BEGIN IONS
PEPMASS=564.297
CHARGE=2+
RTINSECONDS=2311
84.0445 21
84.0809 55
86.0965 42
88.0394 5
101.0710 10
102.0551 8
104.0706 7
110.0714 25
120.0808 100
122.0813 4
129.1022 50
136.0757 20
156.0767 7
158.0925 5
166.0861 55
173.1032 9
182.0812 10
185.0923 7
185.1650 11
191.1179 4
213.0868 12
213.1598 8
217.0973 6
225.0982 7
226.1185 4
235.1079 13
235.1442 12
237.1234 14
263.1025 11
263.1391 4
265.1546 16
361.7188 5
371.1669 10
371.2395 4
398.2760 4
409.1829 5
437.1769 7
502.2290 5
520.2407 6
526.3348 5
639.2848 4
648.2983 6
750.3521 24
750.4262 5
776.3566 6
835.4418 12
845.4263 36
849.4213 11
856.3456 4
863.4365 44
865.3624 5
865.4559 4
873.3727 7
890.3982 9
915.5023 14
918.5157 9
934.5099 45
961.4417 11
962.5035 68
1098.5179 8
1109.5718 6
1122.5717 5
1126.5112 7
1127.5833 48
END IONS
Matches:
  PDSHQGKLVF, 0.99
Modified residues: none
Molecular formula: C51H78N14O15
Calculated mass: 1126.5771 Da
Bond coverage: 5 of 9
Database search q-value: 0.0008
Taxon: Homo sapiens
Measured neutral mass: 1126.579 Da
Annotated peaks: 166.09: y1; 265.15: y2; 915.50: y8; 213.09: b2; 437.18: b4; 750.35: b7; 863.44: b8; 962.50: b9; 845.43: b8-18; 185.09: a2; 409.18: a4; 835.44: a8; 934.51: a9; 1127.58: prec; 185.17: internal LV-28; 213.16: internal LV; 225.10: internal SH; 398.28: internal GKLV; 84.04: imm(Q-17); 84.08: imm(K-17); 86.10: imm(L/I); 88.04: imm(D); 101.07: imm(Q); 110.07: imm(H); 120.08: imm(F)

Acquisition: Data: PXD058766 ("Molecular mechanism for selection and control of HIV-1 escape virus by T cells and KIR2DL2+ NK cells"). Species listed for the study: Homo sapiens and Human immunodeficiency virus 1. Conditions of this sample: strain: CD4.221-C*12:02; material: B lymphoblastoid cells; treatment: HIV-1 NL4-3 PolV472A infection; genotype: virus Pol V472A mutant; time: 3 days post infection; extract: HLA class I peptides (W6/32 immunoprecipitation); fraction: odd fraction pool. The analysis was done without digesting the sample with a protease. The mass spectrometer used for acquisition was Q Exactive HF.